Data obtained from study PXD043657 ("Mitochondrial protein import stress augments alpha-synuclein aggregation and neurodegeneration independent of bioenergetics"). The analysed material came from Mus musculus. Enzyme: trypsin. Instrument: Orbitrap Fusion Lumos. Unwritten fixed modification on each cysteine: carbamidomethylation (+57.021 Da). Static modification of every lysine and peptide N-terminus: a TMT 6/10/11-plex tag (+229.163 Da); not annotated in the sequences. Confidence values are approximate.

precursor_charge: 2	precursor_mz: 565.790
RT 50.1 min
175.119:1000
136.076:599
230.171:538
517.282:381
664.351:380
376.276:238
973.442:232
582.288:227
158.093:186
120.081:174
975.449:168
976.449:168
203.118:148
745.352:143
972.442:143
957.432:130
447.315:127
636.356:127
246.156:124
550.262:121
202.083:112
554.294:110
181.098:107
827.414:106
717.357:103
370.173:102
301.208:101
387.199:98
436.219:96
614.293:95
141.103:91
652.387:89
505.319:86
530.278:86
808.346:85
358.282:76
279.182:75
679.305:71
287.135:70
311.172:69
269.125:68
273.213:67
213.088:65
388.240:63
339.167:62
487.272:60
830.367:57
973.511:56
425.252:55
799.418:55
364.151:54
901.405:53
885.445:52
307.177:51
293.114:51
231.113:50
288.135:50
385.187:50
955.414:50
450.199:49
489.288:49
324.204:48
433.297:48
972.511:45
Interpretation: ASEFYER - firm
Mods: only the fixed ones; Molecular formula: C48[13C]4H76N11[15N]O16; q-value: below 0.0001; From protein: G-protein-signaling modulator 1 (Gpsm1, Q6IR34); Residues: 185-191; Species: Mus musculus; Order taken from the database: none
Matched peaks:
120.081 imm F
136.076 imm Y
158.093 y1-NH3+
175.119 y1+
230.171 tag ion
273.213 a1+
287.135 y2-NH3+
301.208 b1+
364.151 int SEF
388.240 b2+
450.199 y3-NH3+
489.288 a3+
517.282 b3+
614.293 y4+
636.356 a4+
664.351 b4+
799.418 a5+
827.414 b5+
830.367 y6+